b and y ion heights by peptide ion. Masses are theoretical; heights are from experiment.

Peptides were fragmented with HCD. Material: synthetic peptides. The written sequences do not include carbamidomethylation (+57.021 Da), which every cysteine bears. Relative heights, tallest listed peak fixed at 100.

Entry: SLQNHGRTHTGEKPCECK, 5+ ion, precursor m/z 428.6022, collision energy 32
147.113, 24 "y1"
201.123, 24 "b2"
307.143, 56 "y2"
347.138, 82 "y5++"
411.186, 12 "y6++"
436.186, 18 "y3"
501.566, 3 "y12+++"
504.218, 26 "y8++"
520.573, 53 "y13+++"
554.742, 29 "y9++"
566.260, 62 "y14+++"
596.217, 38 "y4"
604.274, 41 "y15+++"
623.271, 6 "y10++"
646.960, 6 "y16+++"
673.795, 6 "y11++"
693.269, 100 "y5"
780.356, 12 "y13++"
821.364, 9 "y6"
1007.428, 3 "y8"

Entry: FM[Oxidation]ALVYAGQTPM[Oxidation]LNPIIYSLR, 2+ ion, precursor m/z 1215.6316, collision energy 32
175.119, 12 "y1"
288.203, 6 "y2"
295.111, 46 "b2"
366.148, 100 "b3"
375.235, 18 "y3"
479.232, 38 "b4"
538.298, 35 "y4"
578.301, 19 "b5"
651.382, 23 "y5"
666.871, 5 "y11++"
741.364, 6 "b6"
812.401, 6 "b7"
861.519, 53 "y7"
869.423, 2 "b8"
975.562, 21 "y8"
997.481, 3 "b9"
1088.646, 10 "y9"
1098.529, 4 "b10"
1332.734, 52 "y11"
1433.782, 18 "y12"
1561.841, 7 "y13"
1618.862, 26 "y14"
1689.899, 19 "y15"
1852.963, 14 "y16"
1952.031, 4 "y17"

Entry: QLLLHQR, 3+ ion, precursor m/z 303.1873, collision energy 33
175.119, 100 "y1"
220.622, 16 "y3++"
277.164, 5 "y4++"
303.178, 51 "y2"
440.236, 39 "y3"
553.320, 47 "y4"
666.405, 21 "y5"

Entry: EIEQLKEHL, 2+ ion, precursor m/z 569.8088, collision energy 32
132.102, 10 "y1"
243.134, 49 "b2"
269.161, 62 "y2"
372.177, 10 "b3"
384.224, 6 "y6++"
398.203, 32 "y3"
448.745, 35 "y7++"
500.235, 9 "b4"
504.261, 30 "b8++"
505.287, 22 "y8++"
526.298, 74 "y4"
613.319, 3 "b5"
639.382, 68 "y5"
741.414, 2 "b6"
767.441, 35 "y6"
870.457, 11 "b7"
896.484, 100 "y7"
1007.516, 5 "b8"
1009.568, 3 "y8"

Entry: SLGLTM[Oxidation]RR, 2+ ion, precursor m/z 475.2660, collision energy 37
175.119, 100 "y1"
201.123, 76 "b2"
258.145, 80 "b3"
331.220, 11 "y2"
346.697, 2 "y5++"
371.229, 12 "b4"
375.208, 9 "y6++"
431.750, 8 "y7++"
472.277, 11 "b5"
579.303, 6 "y4"
692.387, 3 "y5"
749.409, 9 "y6"